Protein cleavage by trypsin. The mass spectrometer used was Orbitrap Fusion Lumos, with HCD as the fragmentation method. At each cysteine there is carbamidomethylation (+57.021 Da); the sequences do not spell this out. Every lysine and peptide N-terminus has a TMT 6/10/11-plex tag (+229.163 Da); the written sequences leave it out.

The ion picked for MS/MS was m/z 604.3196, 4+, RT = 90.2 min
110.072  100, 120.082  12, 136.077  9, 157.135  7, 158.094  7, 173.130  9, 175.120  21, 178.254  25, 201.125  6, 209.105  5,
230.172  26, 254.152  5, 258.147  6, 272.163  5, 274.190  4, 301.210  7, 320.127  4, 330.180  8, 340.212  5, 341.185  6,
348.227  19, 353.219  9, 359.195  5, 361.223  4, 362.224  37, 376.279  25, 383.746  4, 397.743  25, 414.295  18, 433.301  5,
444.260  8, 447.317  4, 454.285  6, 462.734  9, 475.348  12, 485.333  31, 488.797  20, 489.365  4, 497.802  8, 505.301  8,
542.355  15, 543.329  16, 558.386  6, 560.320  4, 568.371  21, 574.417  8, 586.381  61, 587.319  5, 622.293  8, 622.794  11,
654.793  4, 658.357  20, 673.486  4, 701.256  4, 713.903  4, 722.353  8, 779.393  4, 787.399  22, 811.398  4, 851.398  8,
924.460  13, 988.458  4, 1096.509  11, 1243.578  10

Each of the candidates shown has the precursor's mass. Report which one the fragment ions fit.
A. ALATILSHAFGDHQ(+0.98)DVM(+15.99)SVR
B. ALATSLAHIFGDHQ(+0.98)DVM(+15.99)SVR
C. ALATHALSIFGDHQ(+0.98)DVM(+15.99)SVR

Answer: C

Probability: 0.99
Identified fragments: 175.120 y1; 274.190 y2; 361.223 y3; 722.353 y6; 851.398 y7; 988.458 y8; 301.210 b1; 414.295 b2; 485.333 b3; 586.381 b4; 362.224 b5^2; 397.743 b6^2; 454.285 b7^2; 497.802 b8^2; 713.903 b12^2; 158.094 y1-NH3; 444.260 y4-CH4SO; 543.329 y5-CH4SO; 658.357 y6-CH4SO; 787.399 y7-CH4SO; 924.460 y8-CH4SO; 1096.509 y10-CH4SO; 1243.578 y11-CH4SO; 568.371 b4-H2O; 353.219 b5-H2O^2; 488.797 b8-H2O^2; 558.386 a4; 173.130 internal-LS-CO; 201.125 internal-LS; 209.105 internal-HA; 254.152 internal-ALS-H2O; 272.163 internal-ALS; 320.127 internal-FGD; 110.072 H immonium; 120.082 F immonium; 230.172 intact tag